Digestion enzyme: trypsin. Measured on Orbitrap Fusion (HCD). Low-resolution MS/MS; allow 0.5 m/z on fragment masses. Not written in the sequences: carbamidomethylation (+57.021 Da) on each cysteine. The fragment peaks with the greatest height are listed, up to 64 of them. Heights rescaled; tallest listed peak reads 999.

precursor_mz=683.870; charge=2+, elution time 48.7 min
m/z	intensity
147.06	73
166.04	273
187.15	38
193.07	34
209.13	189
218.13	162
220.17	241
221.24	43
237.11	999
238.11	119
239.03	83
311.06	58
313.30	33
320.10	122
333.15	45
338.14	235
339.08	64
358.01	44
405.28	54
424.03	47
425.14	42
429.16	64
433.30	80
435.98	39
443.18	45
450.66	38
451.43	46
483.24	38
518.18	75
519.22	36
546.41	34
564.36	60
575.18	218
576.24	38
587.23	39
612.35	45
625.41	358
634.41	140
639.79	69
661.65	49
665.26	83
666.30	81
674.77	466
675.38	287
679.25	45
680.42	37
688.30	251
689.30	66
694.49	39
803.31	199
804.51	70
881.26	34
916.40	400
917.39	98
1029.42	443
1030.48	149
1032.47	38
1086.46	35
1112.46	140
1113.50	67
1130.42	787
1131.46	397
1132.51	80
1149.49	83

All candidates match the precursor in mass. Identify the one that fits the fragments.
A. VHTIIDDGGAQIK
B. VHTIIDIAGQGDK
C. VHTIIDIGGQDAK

Answer: C

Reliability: confident, 99%
Ion assignments: {"y1": 147.06, "y2": 218.13, "y3": 333.15, "y5": 518.18, "y6": 575.18, "y7": 688.30, "y8": 803.31, "y9": 916.40, "y10": 1029.42, "y11": 1130.42, "y12(2+)": 634.41, "b2": 237.11, "b3": 338.14, "b5": 564.36, "b6": 679.25, "b11": 1149.49, "y4-H2O": 443.18, "y11-H2O": 1112.46, "y12-H2O(2+)": 625.41, "b3-H2O": 320.10, "b4-H2O": 433.30, "b5-H2O": 546.41, "a2": 209.13, "precursor-H2O(2+)": 674.77, "y6+i": 576.24, "y7+i": 689.30, "y8+i": 804.51, "y9+i": 917.39, "y10+i": 1030.48, "y11+i": 1131.46}